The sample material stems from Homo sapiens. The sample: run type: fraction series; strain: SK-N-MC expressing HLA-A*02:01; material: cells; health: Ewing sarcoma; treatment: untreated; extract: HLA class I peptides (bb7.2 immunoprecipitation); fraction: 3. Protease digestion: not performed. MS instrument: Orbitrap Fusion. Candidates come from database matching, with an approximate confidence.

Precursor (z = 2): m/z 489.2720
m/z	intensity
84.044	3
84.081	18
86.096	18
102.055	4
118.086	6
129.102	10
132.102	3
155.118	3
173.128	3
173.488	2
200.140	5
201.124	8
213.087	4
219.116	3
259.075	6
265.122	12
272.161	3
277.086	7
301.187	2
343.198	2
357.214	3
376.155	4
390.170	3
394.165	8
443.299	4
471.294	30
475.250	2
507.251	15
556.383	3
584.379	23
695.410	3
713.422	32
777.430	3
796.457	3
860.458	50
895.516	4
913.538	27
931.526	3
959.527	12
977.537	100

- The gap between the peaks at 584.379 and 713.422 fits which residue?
  Spacing 129.043 -> glutamate (E), residue mass 129.043.

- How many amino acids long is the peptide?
  The peptide has 9 residues.

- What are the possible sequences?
  KATGIIEM[Oxidation]V
Probability: 99%
Close rivals: none

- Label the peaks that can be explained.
  977.537 (p), 860.458 (b8), 713.422 (b7), 471.294 (b5), 584.379 (b6), 86.096 (immonium L/I), 84.081 (immonium K-NH3), 507.251 (y4), 265.122 (y2), 201.124 (y2-CH4SO), 394.165 (y3), 277.086 (int(EM[Oxidation])), 259.075 (int(EM[Oxidation]-H2O)), 118.086 (y1), 200.140 (b2), 443.299 (a5), 102.055 (immonium E), 376.155 (y3-H2O), 272.161 (int(TGI)), 556.383 (a6), 390.170 (int(IEM[Oxidation])), 84.044 (immonium E-H2O), 796.457 (b8-CH4SO), 357.214 (b7²⁺), 695.410 (b7-H2O), 301.187 (b3), 343.198 (int(ATGI))